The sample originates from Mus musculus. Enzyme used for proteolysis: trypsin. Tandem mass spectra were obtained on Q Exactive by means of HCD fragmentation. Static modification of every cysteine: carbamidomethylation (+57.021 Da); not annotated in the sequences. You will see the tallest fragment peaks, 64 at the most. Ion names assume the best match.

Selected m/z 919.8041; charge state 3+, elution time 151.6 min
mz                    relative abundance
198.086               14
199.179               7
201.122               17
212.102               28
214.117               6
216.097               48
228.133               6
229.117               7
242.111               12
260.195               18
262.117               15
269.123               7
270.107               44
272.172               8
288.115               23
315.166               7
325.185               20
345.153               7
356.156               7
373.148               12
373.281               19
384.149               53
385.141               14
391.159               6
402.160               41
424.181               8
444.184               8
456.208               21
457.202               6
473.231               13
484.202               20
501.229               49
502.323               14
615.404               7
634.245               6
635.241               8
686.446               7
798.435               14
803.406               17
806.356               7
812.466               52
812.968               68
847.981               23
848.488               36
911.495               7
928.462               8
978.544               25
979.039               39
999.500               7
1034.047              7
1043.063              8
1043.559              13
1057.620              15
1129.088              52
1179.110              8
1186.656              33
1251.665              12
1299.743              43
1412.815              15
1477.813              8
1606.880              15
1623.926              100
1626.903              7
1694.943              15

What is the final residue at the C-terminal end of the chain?
Lysine, K.

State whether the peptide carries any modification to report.
None.

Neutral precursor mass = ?
From (m/z − 1.00728) × 3 we get 2756.390 Da.

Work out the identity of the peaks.
1623.926: y14; 812.968: y14^2 M+1; 384.149: b4-18; 812.466: y14^2; 1129.088: y21^2; 501.229: b5; 216.097: internal TN; 270.107: b3-18; 1299.743: y11; 402.160: b4; 979.039: y18^2 M+1; 848.488: y15^2 M+1; 1186.656: y10; 212.102: internal PN; 978.544: y18^2; 288.115: b3; 847.981: y15^2; 484.202: b5-17; 325.185: internal PNI; 373.281: y3; 260.195: y2; 1057.620: y9; 1606.880: y14-17; 1694.943: y15; 1412.815: y12; 262.117: internal GGF; 198.086: internal TN-18; 502.323: y4; 385.141: b4-17; 473.231: a5; 1043.559: y19^2 M+1; 1043.063: y19^2; 1034.047: y19-18^2; 315.166: internal TNV; 686.446: y6; 615.404: y5; 214.117: internal NV; 391.159: internal EGGF; 228.133: internal NI

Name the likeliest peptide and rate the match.
#1 DATNVGDEGGFAPNILENKEALELLK | high, 99%

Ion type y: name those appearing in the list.
y2, y3, y4, y5, y6, y9, y10, y11, y12, y14, y15, y18, y19 and y21.